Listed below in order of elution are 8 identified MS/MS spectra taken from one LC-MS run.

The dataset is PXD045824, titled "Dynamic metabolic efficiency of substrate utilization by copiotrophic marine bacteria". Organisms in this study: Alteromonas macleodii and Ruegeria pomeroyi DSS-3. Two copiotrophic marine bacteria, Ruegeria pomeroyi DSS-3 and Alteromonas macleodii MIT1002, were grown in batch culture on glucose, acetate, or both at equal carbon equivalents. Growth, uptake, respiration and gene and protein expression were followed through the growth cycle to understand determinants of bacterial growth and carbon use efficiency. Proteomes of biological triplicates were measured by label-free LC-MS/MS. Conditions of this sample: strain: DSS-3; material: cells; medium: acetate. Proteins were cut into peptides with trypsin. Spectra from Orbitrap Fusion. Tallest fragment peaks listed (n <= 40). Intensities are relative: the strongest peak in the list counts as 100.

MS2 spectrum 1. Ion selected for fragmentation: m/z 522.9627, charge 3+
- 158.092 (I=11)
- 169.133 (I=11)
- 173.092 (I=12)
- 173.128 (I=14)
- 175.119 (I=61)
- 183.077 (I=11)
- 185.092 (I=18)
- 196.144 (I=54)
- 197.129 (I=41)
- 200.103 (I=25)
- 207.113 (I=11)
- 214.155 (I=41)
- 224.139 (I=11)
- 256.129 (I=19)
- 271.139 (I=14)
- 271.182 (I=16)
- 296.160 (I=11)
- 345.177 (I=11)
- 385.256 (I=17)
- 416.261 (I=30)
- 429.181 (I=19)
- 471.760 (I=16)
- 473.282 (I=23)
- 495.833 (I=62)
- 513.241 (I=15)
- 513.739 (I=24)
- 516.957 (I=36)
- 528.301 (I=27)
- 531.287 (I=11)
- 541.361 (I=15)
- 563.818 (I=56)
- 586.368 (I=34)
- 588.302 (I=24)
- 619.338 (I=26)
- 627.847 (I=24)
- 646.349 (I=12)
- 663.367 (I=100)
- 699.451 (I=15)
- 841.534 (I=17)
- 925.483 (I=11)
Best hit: QIAQALTQGDRPLR, very strong
Annotation:
- 158.092 (I=11) [y1-NH3]
- 169.133 (I=11) [?]
- 173.092 (I=12) [?]
- 173.128 (I=14) [?]
- 175.119 (I=61) [y1]
- 183.077 (I=11) [?]
- 185.092 (I=18) [?]
- 196.144 (I=54) [?]
- 197.129 (I=41) [?]
- 200.103 (I=25) [int. AQ]
- 207.113 (I=11) [?]
- 214.155 (I=41) [a2]
- 224.139 (I=11) [b2-H2O]
- 256.129 (I=19) [?]
- 271.139 (I=14) [int. AQA]
- 271.182 (I=16) [y4^2]
- 296.160 (I=11) [b3-NH3]
- 345.177 (I=11) [?]
- 385.256 (I=17) [y3]
- 416.261 (I=30) [?]
- 429.181 (I=19) [?]
- 471.760 (I=16) [y8^2]
- 473.282 (I=23) [?]
- 495.833 (I=62) [?]
- 513.241 (I=15) [?]
- 513.739 (I=24) [?]
- 516.957 (I=36) [parent-H2O^3]
- 528.301 (I=27) [y9^2]
- 531.287 (I=11) [?]
- 541.361 (I=15) [y4]
- 563.818 (I=56) [y10^2]
- 586.368 (I=34) [?]
- 588.302 (I=24) [?]
- 619.338 (I=26) [y11-NH3^2]
- 627.847 (I=24) [y11^2]
- 646.349 (I=12) [?]
- 663.367 (I=100) [y12^2]
- 699.451 (I=15) [?]
- 841.534 (I=17) [?]
- 925.483 (I=11) [y8-NH3]
Apparently also in the isolation window: TTAAIIVAAGR, charge 2, m/z 522.31; its peaks: 345.177 = b4, 473.282 = y5, 586.368 = y6, 699.451 = y7

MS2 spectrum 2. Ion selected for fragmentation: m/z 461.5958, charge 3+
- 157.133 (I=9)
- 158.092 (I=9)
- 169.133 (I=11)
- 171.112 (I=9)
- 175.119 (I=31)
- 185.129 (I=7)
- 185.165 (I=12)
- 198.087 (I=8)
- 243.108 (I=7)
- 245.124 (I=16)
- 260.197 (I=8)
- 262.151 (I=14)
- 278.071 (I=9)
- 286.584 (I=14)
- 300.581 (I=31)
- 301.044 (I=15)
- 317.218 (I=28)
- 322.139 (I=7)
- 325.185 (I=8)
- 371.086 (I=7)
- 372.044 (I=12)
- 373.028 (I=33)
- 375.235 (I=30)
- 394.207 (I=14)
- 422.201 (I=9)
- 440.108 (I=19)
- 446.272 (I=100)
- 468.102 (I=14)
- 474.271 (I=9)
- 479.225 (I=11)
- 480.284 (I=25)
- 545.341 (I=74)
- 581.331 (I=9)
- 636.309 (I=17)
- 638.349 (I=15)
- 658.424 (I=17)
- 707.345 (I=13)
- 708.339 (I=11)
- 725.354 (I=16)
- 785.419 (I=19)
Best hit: QNPVGASALVALSR, very strong
Annotation:
- 157.133 (I=9) [int. AL-CO]
- 158.092 (I=9) [y1-NH3]
- 169.133 (I=11) [?]
- 171.112 (I=9) [int. VA]
- 175.119 (I=31) [y1]
- 185.129 (I=7) [int. AL]
- 185.165 (I=12) [?]
- 198.087 (I=8) [?]
- 243.108 (I=7) [b2]
- 245.124 (I=16) [y2-NH3]
- 260.197 (I=8) [?]
- 262.151 (I=14) [y2]
- 278.071 (I=9) [?]
- 286.584 (I=14) [?]
- 300.581 (I=31) [?]
- 301.044 (I=15) [?]
- 317.218 (I=28) [?]
- 322.139 (I=7) [?]
- 325.185 (I=8) [int. PVGA]
- 371.086 (I=7) [?]
- 372.044 (I=12) [?]
- 373.028 (I=33) [?]
- 375.235 (I=30) [y3]
- 394.207 (I=14) [?]
- 422.201 (I=9) [b4-NH3]
- 440.108 (I=19) [?]
- 446.272 (I=100) [y4]
- 468.102 (I=14) [?]
- 474.271 (I=9) [?]
- 479.225 (I=11) [b5-NH3]
- 480.284 (I=25) [?]
- 545.341 (I=74) [y5]
- 581.331 (I=9) [?]
- 636.309 (I=17) [b7-H2O]
- 638.349 (I=15) [?]
- 658.424 (I=17) [y6]
- 707.345 (I=13) [b8-H2O]
- 708.339 (I=11) [?]
- 725.354 (I=16) [b8]
- 785.419 (I=19) [?]

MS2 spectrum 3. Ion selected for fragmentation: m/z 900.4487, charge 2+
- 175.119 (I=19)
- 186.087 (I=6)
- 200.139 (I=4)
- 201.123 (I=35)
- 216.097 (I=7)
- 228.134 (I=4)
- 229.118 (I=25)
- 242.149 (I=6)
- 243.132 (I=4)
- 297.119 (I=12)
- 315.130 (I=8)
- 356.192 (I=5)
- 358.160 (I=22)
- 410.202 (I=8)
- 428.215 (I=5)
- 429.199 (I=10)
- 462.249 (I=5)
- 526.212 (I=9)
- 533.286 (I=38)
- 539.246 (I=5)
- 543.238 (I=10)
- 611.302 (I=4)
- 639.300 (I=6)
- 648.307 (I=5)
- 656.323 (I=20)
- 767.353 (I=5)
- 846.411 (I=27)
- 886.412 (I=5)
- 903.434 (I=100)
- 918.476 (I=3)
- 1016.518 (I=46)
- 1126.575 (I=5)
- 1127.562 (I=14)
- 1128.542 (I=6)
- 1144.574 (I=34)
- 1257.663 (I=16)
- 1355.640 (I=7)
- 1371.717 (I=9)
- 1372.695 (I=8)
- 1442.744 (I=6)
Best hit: DIEANLQIGPTDAGMVR, very strong
Annotation:
- 175.119 (I=19) [y1]
- 186.087 (I=6) [int. AN]
- 200.139 (I=4) [int. NL-CO]
- 201.123 (I=35) [a2]
- 216.097 (I=7) [?]
- 228.134 (I=4) [int. NL]
- 229.118 (I=25) [b2]
- 242.149 (I=6) [int. LQ]
- 243.132 (I=4) [int. IE]
- 297.119 (I=12) [int. EAN-H2O]
- 315.130 (I=8) [int. EAN]
- 356.192 (I=5) [int. NLQ]
- 358.160 (I=22) [b3]
- 410.202 (I=8) [?]
- 428.215 (I=5) [int. IEAN]
- 429.199 (I=10) [b4]
- 462.249 (I=5) [y4]
- 526.212 (I=9) [b5-NH3]
- 533.286 (I=38) [y5]
- 539.246 (I=5) [?]
- 543.238 (I=10) [b5]
- 611.302 (I=4) [?]
- 639.300 (I=6) [b6-NH3]
- 648.307 (I=5) [y6]
- 656.323 (I=20) [b6]
- 767.353 (I=5) [b7-NH3]
- 846.411 (I=27) [y8]
- 886.412 (I=5) [y9-NH3]
- 903.434 (I=100) [y9]
- 918.476 (I=3) [?]
- 1016.518 (I=46) [y10]
- 1126.575 (I=5) [y11-H2O]
- 1127.562 (I=14) [?]
- 1128.542 (I=6) [?]
- 1144.574 (I=34) [y11]
- 1257.663 (I=16) [y12]
- 1355.640 (I=7) [?]
- 1371.717 (I=9) [?]
- 1372.695 (I=8) [?]
- 1442.744 (I=6) [y14]

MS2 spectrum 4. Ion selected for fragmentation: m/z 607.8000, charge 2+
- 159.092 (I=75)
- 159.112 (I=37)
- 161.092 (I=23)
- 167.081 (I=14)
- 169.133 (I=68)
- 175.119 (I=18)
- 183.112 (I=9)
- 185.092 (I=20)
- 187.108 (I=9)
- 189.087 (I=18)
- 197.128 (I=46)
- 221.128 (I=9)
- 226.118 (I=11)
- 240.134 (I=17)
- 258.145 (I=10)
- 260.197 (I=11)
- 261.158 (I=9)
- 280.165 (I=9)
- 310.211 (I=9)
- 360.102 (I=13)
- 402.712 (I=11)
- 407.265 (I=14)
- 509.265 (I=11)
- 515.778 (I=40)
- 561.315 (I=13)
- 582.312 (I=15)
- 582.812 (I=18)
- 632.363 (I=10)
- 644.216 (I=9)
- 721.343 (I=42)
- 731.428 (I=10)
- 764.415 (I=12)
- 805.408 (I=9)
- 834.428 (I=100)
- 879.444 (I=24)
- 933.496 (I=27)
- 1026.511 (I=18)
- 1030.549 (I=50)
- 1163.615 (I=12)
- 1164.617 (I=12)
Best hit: STFDEDLFLK, strong
Annotation:
- 159.092 (I=75) [?]
- 159.112 (I=37) [?]
- 161.092 (I=23) [a2]
- 167.081 (I=14) [?]
- 169.133 (I=68) [?]
- 175.119 (I=18) [?]
- 183.112 (I=9) [?]
- 185.092 (I=20) [?]
- 187.108 (I=9) [?]
- 189.087 (I=18) [b2]
- 197.128 (I=46) [?]
- 221.128 (I=9) [?]
- 226.118 (I=11) [?]
- 240.134 (I=17) [?]
- 258.145 (I=10) [?]
- 260.197 (I=11) [y2]
- 261.158 (I=9) [?]
- 280.165 (I=9) [?]
- 310.211 (I=9) [?]
- 360.102 (I=13) [?]
- 402.712 (I=11) [?]
- 407.265 (I=14) [y3]
- 509.265 (I=11) [?]
- 515.778 (I=40) [?]
- 561.315 (I=13) [?]
- 582.312 (I=15) [?]
- 582.812 (I=18) [?]
- 632.363 (I=10) [?]
- 644.216 (I=9) [?]
- 721.343 (I=42) [?]
- 731.428 (I=10) [?]
- 764.415 (I=12) [y6]
- 805.408 (I=9) [?]
- 834.428 (I=100) [?]
- 879.444 (I=24) [y7]
- 933.496 (I=27) [?]
- 1026.511 (I=18) [y8]
- 1030.549 (I=50) [?]
- 1163.615 (I=12) [?]
- 1164.617 (I=12) [?]

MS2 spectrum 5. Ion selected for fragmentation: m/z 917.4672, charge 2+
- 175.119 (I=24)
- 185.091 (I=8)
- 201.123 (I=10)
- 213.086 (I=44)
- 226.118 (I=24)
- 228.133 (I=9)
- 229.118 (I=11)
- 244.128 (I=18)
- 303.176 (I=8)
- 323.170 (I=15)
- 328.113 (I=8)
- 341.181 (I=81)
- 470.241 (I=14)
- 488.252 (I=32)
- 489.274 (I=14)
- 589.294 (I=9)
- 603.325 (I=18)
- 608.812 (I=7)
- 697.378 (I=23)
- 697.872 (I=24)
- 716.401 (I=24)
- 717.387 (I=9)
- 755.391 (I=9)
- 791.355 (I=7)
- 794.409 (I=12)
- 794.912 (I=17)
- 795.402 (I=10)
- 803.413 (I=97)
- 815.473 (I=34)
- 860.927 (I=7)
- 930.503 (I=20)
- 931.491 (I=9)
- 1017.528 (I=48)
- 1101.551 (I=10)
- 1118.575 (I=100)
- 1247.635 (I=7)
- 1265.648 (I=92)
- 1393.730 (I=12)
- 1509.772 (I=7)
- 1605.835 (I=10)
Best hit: LDPDKFTSDVLNSVQR, very strong
Annotation:
- 175.119 (I=24) [y1]
- 185.091 (I=8) [int. DP-CO]
- 201.123 (I=10) [a2]
- 213.086 (I=44) [int. DP]
- 226.118 (I=24) [?]
- 228.133 (I=9) [int. LN]
- 229.118 (I=11) [b2]
- 244.128 (I=18) [int. DK]
- 303.176 (I=8) [y2]
- 323.170 (I=15) [?]
- 328.113 (I=8) [int. DPD]
- 341.181 (I=81) [int. PDK]
- 470.241 (I=14) [?]
- 488.252 (I=32) [int. PDKF]
- 489.274 (I=14) [y4]
- 589.294 (I=9) [int. PDKFT]
- 603.325 (I=18) [y5]
- 608.812 (I=7) [?]
- 697.378 (I=23) [y12^2]
- 697.872 (I=24) [?]
- 716.401 (I=24) [y6]
- 717.387 (I=9) [?]
- 755.391 (I=9) [?]
- 791.355 (I=7) [?]
- 794.409 (I=12) [y14-H2O^2]
- 794.912 (I=17) [y14-NH3^2]
- 795.402 (I=10) [?]
- 803.413 (I=97) [y14^2]
- 815.473 (I=34) [y7]
- 860.927 (I=7) [y15^2]
- 930.503 (I=20) [y8]
- 931.491 (I=9) [?]
- 1017.528 (I=48) [y9]
- 1101.551 (I=10) [y10-NH3]
- 1118.575 (I=100) [y10]
- 1247.635 (I=7) [y11-H2O]
- 1265.648 (I=92) [y11]
- 1393.730 (I=12) [y12]
- 1509.772 (I=7) [?]
- 1605.835 (I=10) [y14]

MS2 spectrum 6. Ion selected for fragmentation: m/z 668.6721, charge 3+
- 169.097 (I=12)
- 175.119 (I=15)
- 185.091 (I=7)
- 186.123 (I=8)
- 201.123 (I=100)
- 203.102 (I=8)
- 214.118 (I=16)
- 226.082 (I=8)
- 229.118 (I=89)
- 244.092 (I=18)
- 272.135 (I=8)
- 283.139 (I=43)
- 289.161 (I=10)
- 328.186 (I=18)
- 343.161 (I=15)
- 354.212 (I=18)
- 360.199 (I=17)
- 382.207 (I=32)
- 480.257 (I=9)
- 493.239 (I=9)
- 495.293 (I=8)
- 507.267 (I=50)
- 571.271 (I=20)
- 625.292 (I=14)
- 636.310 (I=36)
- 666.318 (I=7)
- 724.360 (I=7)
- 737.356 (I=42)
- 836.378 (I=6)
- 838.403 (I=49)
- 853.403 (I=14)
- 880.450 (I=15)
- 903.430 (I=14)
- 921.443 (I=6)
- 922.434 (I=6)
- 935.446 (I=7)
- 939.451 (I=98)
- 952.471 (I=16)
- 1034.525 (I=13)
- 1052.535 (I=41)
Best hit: DLVNEPANVLTTTEFANR, very strong
Annotation:
- 169.097 (I=12) [int. PA]
- 175.119 (I=15) [y1]
- 185.091 (I=7) [int. TT-H2O]
- 186.123 (I=8) [int. VN-CO]
- 201.123 (I=100) [a2]
- 203.102 (I=8) [int. TT]
- 214.118 (I=16) [int. VN]
- 226.082 (I=8) [int. NE-H2O]
- 229.118 (I=89) [b2]
- 244.092 (I=18) [int. NE]
- 272.135 (I=8) [y2-NH3]
- 283.139 (I=43) [int. PAN]
- 289.161 (I=10) [y2]
- 328.186 (I=18) [b3]
- 343.161 (I=15) [int. VNE]
- 354.212 (I=18) [?]
- 360.199 (I=17) [y3]
- 382.207 (I=32) [int. PANV]
- 480.257 (I=9) [?]
- 493.239 (I=9) [?]
- 495.293 (I=8) [int. PANVL]
- 507.267 (I=50) [y4]
- 571.271 (I=20) [b5]
- 625.292 (I=14) [?]
- 636.310 (I=36) [y5]
- 666.318 (I=7) [?]
- 724.360 (I=7) [?]
- 737.356 (I=42) [y6]
- 836.378 (I=6) [b8-NH3]
- 838.403 (I=49) [y7]
- 853.403 (I=14) [b8]
- 880.450 (I=15) [?]
- 903.430 (I=14) [?]
- 921.443 (I=6) [y8-H2O]
- 922.434 (I=6) [?]
- 935.446 (I=7) [b9-NH3]
- 939.451 (I=98) [y8]
- 952.471 (I=16) [b9]
- 1034.525 (I=13) [y9-H2O]
- 1052.535 (I=41) [y9]

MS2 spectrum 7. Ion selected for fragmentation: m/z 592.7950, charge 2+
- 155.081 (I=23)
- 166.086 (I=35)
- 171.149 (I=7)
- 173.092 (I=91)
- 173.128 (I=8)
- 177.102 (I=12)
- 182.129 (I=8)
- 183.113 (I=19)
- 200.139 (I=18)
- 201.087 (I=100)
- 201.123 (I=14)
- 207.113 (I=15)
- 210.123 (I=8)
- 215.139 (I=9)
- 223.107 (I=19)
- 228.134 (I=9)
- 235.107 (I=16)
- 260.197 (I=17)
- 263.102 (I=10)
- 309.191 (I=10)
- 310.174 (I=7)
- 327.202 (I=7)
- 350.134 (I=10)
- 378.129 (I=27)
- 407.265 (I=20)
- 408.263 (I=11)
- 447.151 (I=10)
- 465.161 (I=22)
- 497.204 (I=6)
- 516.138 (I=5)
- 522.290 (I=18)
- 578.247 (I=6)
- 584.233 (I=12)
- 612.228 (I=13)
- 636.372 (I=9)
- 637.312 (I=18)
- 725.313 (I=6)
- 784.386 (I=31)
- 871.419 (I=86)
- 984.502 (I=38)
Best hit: AEISFDDFLK, very strong
Annotation:
- 155.081 (I=23) [?]
- 166.086 (I=35) [?]
- 171.149 (I=7) [?]
- 173.092 (I=91) [a2]
- 173.128 (I=8) [int. IS-CO]
- 177.102 (I=12) [?]
- 182.129 (I=8) [?]
- 183.113 (I=19) [int. IS-H2O]
- 200.139 (I=18) [?]
- 201.087 (I=100) [b2]
- 201.123 (I=14) [int. IS]
- 207.113 (I=15) [int. SF-CO]
- 210.123 (I=8) [?]
- 215.139 (I=9) [?]
- 223.107 (I=19) [?]
- 228.134 (I=9) [?]
- 235.107 (I=16) [int. SF]
- 260.197 (I=17) [y2]
- 263.102 (I=10) [int. FD]
- 309.191 (I=10) [?]
- 310.174 (I=7) [?]
- 327.202 (I=7) [?]
- 350.134 (I=10) [int. SFD]
- 378.129 (I=27) [int. FDD]
- 407.265 (I=20) [y3]
- 408.263 (I=11) [?]
- 447.151 (I=10) [?]
- 465.161 (I=22) [int. SFDD]
- 497.204 (I=6) [?]
- 516.138 (I=5) [?]
- 522.290 (I=18) [y4]
- 578.247 (I=6) [?]
- 584.233 (I=12) [?]
- 612.228 (I=13) [?]
- 636.372 (I=9) [?]
- 637.312 (I=18) [y5]
- 725.313 (I=6) [?]
- 784.386 (I=31) [y6]
- 871.419 (I=86) [y7]
- 984.502 (I=38) [y8]

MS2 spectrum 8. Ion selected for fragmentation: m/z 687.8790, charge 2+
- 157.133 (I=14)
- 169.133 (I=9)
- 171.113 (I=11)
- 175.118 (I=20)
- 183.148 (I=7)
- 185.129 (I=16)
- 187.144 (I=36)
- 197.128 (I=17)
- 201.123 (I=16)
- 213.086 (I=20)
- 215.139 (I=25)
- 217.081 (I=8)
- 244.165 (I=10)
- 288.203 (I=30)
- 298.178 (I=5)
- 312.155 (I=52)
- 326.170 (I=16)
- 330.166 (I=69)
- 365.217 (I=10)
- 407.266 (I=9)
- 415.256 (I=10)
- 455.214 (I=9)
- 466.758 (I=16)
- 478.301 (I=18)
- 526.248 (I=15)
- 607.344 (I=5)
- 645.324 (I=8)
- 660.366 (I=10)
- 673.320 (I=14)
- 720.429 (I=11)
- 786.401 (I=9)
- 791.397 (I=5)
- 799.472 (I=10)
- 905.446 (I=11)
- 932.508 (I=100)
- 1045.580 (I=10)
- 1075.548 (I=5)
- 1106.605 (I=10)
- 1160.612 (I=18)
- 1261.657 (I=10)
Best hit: ITDLPDIEAFLK, very strong
Annotation:
- 157.133 (I=14) [?]
- 169.133 (I=9) [?]
- 171.113 (I=11) [?]
- 175.118 (I=20) [?]
- 183.148 (I=7) [?]
- 185.129 (I=16) [?]
- 187.144 (I=36) [a2]
- 197.128 (I=17) [b2-H2O]
- 201.123 (I=16) [?]
- 213.086 (I=20) [int. PD]
- 215.139 (I=25) [b2]
- 217.081 (I=8) [int. TD]
- 244.165 (I=10) [?]
- 288.203 (I=30) [?]
- 298.178 (I=5) [?]
- 312.155 (I=52) [b3-H2O]
- 326.170 (I=16) [int. DLP]
- 330.166 (I=69) [b3]
- 365.217 (I=10) [?]
- 407.266 (I=9) [y3]
- 415.256 (I=10) [?]
- 455.214 (I=9) [int. PDIE]
- 466.758 (I=16) [y8^2]
- 478.301 (I=18) [y4]
- 526.248 (I=15) [int. PDIEA]
- 607.344 (I=5) [y5]
- 645.324 (I=8) [?]
- 660.366 (I=10) [?]
- 673.320 (I=14) [int. PDIEAF]
- 720.429 (I=11) [y6]
- 786.401 (I=9) [?]
- 791.397 (I=5) [?]
- 799.472 (I=10) [?]
- 905.446 (I=11) [?]
- 932.508 (I=100) [y8]
- 1045.580 (I=10) [?]
- 1075.548 (I=5) [?]
- 1106.605 (I=10) [?]
- 1160.612 (I=18) [y10]
- 1261.657 (I=10) [y11]